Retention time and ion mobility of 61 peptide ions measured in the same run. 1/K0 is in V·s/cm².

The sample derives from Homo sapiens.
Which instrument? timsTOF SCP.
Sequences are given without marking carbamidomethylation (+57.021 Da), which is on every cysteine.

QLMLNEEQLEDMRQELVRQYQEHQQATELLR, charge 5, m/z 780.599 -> 1/K0 0.972, RT 39.6 min
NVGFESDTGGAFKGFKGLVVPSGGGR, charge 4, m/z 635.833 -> 1/K0 0.936, RT 30.2 min
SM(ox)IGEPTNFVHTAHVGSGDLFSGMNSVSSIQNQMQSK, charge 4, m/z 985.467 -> 1/K0 0.953, RT 32.4 min
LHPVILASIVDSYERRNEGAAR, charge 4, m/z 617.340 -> 1/K0 0.870, RT 30.7 min
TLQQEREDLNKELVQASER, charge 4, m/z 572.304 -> 1/K0 0.837, RT 25.2 min
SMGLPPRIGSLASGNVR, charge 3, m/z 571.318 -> 1/K0 0.802, RT 24.8 min
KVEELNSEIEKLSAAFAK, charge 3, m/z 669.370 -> 1/K0 0.909, RT 34.1 min
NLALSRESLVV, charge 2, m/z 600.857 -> 1/K0 0.896, RT 28.7 min
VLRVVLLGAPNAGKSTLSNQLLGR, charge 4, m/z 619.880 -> 1/K0 0.902, RT 30.3 min
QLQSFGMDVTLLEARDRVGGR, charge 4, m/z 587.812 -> 1/K0 0.833, RT 31.3 min
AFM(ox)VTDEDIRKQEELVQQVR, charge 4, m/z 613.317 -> 1/K0 0.837, RT 28.2 min
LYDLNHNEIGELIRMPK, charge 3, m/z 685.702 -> 1/K0 0.946, RT 32.0 min
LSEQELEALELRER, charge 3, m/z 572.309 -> 1/K0 0.846, RT 25.8 min
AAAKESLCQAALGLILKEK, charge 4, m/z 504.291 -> 1/K0 0.819, RT 34.3 min
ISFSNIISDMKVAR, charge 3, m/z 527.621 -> 1/K0 0.833, RT 35.5 min
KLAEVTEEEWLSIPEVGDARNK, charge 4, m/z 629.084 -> 1/K0 0.893, RT 30.9 min
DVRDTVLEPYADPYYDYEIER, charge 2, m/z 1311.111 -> 1/K0 1.289, RT 34.4 min
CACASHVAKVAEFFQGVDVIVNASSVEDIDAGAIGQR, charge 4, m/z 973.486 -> 1/K0 1.179, RT 41.9 min
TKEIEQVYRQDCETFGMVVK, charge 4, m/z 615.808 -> 1/K0 0.839, RT 26.1 min
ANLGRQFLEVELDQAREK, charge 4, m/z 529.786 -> 1/K0 0.798, RT 28.3 min
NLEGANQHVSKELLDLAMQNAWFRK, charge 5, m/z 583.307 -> 1/K0 0.876, RT 37.4 min
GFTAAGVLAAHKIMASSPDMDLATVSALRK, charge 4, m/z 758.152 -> 1/K0 1.012, RT 34.4 min
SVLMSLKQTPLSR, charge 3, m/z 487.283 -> 1/K0 0.781, RT 24.4 min
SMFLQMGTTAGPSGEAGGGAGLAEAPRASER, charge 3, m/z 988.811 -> 1/K0 1.186, RT 27.8 min
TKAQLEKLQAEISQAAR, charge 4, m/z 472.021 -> 1/K0 0.795, RT 25.5 min
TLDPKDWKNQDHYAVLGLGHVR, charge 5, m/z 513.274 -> 1/K0 0.815, RT 24.3 min
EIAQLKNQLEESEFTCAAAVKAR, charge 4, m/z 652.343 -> 1/K0 0.910, RT 26.3 min
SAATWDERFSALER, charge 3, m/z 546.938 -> 1/K0 0.797, RT 27.0 min
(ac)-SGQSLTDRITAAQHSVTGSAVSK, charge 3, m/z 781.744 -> 1/K0 0.984, RT 26.9 min
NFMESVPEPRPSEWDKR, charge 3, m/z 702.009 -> 1/K0 0.843, RT 24.4 min
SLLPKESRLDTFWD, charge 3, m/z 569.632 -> 1/K0 0.792, RT 32.6 min
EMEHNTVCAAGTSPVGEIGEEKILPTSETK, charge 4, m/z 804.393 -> 1/K0 0.986, RT 24.3 min
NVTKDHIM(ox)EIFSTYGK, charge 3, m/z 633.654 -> 1/K0 0.855, RT 25.2 min
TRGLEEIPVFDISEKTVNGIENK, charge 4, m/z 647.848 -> 1/K0 0.872, RT 33.7 min
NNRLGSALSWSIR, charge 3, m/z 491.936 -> 1/K0 0.738, RT 26.8 min
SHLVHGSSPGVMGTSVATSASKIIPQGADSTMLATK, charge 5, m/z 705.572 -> 1/K0 1.008, RT 26.9 min
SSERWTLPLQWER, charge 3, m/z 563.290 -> 1/K0 0.782, RT 32.6 min
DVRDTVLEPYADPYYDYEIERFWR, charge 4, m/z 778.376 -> 1/K0 0.992, RT 41.8 min
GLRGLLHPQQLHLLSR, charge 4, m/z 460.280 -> 1/K0 0.805, RT 24.8 min
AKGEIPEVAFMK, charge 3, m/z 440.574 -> 1/K0 0.743, RT 24.6 min
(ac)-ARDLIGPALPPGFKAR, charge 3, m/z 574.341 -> 1/K0 0.849, RT 29.1 min
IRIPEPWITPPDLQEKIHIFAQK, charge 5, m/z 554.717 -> 1/K0 0.836, RT 35.7 min
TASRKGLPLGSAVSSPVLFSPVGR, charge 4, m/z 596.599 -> 1/K0 0.901, RT 28.3 min
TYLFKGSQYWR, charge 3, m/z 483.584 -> 1/K0 0.773, RT 25.5 min
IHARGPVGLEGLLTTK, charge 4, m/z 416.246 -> 1/K0 0.739, RT 25.1 min
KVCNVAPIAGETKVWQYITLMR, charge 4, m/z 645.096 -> 1/K0 0.869, RT 37.2 min
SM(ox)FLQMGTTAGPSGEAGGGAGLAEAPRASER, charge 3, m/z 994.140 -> 1/K0 1.179, RT 24.7 min
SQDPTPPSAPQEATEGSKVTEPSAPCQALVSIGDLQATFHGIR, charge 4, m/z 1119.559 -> 1/K0 1.223, RT 36.9 min
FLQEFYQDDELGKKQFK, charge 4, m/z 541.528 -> 1/K0 0.800, RT 25.9 min
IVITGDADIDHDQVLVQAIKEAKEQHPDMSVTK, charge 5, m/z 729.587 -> 1/K0 0.986, RT 31.3 min
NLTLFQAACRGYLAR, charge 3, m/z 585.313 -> 1/K0 0.834, RT 30.4 min
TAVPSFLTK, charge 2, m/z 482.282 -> 1/K0 0.788, RT 25.2 min
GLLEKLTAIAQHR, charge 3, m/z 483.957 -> 1/K0 0.777, RT 31.3 min
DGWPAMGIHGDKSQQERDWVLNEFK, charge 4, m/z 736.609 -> 1/K0 0.961, RT 32.3 min
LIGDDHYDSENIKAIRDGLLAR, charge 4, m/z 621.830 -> 1/K0 0.890, RT 28.4 min
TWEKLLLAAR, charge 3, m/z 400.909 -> 1/K0 0.733, RT 30.1 min
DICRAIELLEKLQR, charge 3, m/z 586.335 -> 1/K0 0.849, RT 38.4 min
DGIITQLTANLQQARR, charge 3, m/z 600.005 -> 1/K0 0.830, RT 34.1 min
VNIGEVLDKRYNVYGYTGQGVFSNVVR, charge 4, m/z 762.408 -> 1/K0 0.976, RT 34.7 min
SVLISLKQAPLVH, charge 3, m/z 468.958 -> 1/K0 0.797, RT 26.7 min
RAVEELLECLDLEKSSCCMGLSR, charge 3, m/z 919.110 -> 1/K0 1.076, RT 34.1 min